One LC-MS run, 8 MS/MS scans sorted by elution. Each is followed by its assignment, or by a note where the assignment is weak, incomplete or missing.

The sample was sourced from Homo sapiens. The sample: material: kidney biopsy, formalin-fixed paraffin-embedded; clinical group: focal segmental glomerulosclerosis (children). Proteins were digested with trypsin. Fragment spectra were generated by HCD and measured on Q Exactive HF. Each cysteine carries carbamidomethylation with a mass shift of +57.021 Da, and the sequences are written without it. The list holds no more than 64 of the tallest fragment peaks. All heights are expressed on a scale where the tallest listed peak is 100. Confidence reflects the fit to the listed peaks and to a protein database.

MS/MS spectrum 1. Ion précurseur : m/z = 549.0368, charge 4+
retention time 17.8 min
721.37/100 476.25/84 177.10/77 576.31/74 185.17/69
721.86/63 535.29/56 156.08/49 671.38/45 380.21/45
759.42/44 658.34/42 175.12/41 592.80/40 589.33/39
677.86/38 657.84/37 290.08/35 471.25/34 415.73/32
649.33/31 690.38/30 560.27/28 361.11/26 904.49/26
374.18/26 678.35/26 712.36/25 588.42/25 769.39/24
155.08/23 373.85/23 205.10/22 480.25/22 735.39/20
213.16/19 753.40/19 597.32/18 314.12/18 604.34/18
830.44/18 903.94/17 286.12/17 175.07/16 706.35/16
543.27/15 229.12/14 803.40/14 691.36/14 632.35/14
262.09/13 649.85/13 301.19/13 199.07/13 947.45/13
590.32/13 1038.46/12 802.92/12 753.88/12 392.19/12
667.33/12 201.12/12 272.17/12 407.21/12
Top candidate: IVSSSDVGHDEYSTQSLVK(me)K
P(correct): 0.30
Ions assigned:
| m/z | ion |
|---|---|
| 588.42 | y5 |
| 753.40 | y13^2+ |
| 802.92 | y14^2+ |
| 903.94 | y16^2+ |
| 947.45 | y17^2+ |
| 213.16 | b2 |
| 590.32 | y10-17^2+ |
| 185.17 | a2 |

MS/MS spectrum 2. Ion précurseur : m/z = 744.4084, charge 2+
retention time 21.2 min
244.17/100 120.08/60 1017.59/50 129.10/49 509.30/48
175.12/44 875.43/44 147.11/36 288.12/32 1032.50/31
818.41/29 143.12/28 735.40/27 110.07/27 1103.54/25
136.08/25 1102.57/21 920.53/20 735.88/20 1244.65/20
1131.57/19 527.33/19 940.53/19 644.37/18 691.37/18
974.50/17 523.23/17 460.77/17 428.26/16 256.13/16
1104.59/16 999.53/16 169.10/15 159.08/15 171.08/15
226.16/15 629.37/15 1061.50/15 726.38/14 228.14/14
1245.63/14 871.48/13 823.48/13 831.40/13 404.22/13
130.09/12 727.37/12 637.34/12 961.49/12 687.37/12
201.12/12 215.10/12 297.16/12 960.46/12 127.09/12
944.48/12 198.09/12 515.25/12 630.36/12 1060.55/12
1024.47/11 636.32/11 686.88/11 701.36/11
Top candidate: no peptide assigned

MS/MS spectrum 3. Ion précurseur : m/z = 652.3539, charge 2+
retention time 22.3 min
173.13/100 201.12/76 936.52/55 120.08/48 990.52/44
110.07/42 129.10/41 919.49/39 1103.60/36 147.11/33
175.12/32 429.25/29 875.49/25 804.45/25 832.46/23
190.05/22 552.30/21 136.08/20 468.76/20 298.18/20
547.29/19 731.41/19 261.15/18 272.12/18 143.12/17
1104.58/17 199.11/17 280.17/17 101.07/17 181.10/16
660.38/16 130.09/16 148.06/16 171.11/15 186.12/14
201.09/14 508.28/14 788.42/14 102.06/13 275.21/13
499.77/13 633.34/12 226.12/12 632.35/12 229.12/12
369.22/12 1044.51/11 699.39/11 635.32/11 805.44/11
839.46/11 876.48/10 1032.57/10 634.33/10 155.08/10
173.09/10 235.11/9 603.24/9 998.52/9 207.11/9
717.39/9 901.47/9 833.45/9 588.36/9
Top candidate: EAALSTALSEK(fo)R
P(correct): 0.85
Ions assigned:
| m/z | ion |
|---|---|
| 175.12 | y1 |
| 547.29 | y4 |
| 660.38 | y5 |
| 731.41 | y6 |
| 832.46 | y7 |
| 919.49 | y8 |
| 1032.57 | y9 |
| 1103.60 | y10 |
| 552.30 | y10^2+ |
| 201.09 | b2 |
| 272.12 | b3 |
| 901.47 | y8-18 |
| 508.28 | y9-17^2+ |
| 102.06 | a1 |
| 173.09 | a2 |

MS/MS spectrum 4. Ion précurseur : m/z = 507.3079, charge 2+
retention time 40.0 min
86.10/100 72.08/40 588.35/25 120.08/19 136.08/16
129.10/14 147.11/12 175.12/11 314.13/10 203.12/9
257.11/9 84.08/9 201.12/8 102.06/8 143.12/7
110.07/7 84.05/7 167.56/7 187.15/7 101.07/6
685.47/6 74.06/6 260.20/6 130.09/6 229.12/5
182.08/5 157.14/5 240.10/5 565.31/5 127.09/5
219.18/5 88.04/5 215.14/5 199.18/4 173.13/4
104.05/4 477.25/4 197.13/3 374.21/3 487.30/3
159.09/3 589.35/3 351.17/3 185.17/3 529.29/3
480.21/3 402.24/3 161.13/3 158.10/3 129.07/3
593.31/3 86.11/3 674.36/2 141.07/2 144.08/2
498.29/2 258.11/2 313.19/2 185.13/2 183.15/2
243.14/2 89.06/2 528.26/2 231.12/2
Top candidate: not identified

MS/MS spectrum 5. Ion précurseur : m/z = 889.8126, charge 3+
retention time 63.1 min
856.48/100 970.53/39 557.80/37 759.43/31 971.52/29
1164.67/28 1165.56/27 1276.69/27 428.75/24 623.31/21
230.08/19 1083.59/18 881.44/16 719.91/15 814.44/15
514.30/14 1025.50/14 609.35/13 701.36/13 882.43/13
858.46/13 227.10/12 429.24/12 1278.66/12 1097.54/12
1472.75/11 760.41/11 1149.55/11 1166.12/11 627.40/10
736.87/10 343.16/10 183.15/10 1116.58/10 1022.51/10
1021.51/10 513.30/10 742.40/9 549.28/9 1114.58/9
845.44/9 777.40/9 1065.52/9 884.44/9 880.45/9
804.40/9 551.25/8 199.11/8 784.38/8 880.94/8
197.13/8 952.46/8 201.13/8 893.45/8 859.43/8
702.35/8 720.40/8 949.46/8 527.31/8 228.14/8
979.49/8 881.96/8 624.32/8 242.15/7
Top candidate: EPLPPIQQHIWNMLNPPAE(me)VTTK
P(correct): 0.30
Alternatives: EPLPPIQQHIWNMLNPPAEVTTK(me), 0.05
The fragments leave the site open.
Ions assigned under the best match:
| m/z | ion |
|---|---|
| 759.43 | y7 |
| 856.48 | y8 |
| 428.75 | y8^2+ |
| 970.53 | y9 |
| 1083.59 | y10 |
| 814.44 | y14^2+ |
| 227.10 | b2 |
| 742.40 | y7-17 |
| 199.11 | a2 |

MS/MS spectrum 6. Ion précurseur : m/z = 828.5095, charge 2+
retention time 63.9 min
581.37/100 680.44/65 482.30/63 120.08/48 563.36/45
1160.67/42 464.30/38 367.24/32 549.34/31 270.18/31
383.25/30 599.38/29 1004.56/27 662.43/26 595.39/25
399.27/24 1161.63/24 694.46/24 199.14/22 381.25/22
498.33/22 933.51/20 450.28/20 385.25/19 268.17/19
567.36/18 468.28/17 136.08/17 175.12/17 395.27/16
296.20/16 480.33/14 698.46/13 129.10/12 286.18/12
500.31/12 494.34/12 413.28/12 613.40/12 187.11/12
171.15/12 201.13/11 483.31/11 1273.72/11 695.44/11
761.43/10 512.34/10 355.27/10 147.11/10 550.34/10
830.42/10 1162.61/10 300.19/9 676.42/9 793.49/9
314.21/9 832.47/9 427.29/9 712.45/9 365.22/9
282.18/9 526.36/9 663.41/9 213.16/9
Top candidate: unknown

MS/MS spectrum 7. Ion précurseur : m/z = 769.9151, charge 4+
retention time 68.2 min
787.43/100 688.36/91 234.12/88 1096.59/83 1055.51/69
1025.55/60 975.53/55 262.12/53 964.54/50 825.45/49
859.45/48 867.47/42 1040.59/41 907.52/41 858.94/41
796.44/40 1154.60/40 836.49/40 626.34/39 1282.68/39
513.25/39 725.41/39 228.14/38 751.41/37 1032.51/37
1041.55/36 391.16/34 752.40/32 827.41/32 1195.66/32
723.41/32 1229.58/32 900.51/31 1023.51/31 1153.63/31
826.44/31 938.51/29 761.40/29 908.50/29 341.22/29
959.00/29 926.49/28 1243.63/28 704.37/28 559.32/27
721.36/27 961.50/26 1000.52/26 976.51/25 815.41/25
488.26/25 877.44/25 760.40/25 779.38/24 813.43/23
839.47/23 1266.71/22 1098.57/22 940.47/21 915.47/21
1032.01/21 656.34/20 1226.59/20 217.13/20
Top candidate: NIILEEGK(me)EILVGDVGQTVDDPYATFVK
P(correct): 0.15
Alternatives: NIILEEGKE(me)ILVGDVGQTVDDPYATFVK, 0.05; NIILE(me)EGKEILVGDVGQTVDDPYATFVK, 0.05; NIILEE(me)GKEILVGDVGQTVDDPYATFVK, 0.05
The fragments leave the site open.
Ions assigned under the best match:
| m/z | ion |
|---|---|
| 825.45 | y7 |
| 940.47 | y8 |
| 1055.51 | y9 |
| 1154.60 | y21^2+ |
| 228.14 | b2 |
| 341.22 | b3 |
| 1153.63 | b10 |
| 1266.71 | b11 |
| 751.41 | b7-18 |
| 752.40 | b7-17 |

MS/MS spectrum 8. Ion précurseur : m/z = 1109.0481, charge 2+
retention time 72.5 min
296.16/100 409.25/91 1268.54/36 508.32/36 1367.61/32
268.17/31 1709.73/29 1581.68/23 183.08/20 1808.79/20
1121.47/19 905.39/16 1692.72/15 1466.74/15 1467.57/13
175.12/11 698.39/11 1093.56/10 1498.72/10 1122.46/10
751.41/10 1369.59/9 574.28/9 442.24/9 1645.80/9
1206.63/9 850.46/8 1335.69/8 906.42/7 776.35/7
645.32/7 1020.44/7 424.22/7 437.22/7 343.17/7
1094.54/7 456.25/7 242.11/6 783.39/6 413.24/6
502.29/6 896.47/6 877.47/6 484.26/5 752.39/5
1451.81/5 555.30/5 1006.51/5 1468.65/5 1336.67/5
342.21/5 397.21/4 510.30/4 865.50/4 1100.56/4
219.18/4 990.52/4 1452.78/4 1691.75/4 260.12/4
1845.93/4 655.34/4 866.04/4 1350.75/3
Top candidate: (fo)-GPLLVQDVVFTDEMAHFDR
P(correct): 0.90
Ions assigned:
| m/z | ion |
|---|---|
| 175.12 | y1 |
| 437.22 | y3 |
| 574.28 | y4 |
| 645.32 | y5 |
| 776.35 | y6 |
| 905.39 | y7 |
| 1020.44 | y8 |
| 1121.47 | y9 |
| 1268.54 | y10 |
| 1367.61 | y11 |
| 1581.68 | y13 |
| 1709.73 | y14 |
| 183.08 | b2 |
| 296.16 | b3 |
| 409.25 | b4 |
| 508.32 | b5 |
| 751.41 | b7 |
| 850.46 | b8 |
| 1691.75 | y14-18 |
| 1692.72 | y14-17 |
| 268.17 | a3 |
| 343.17 | internal VQD |
| 456.25 | internal LVQD |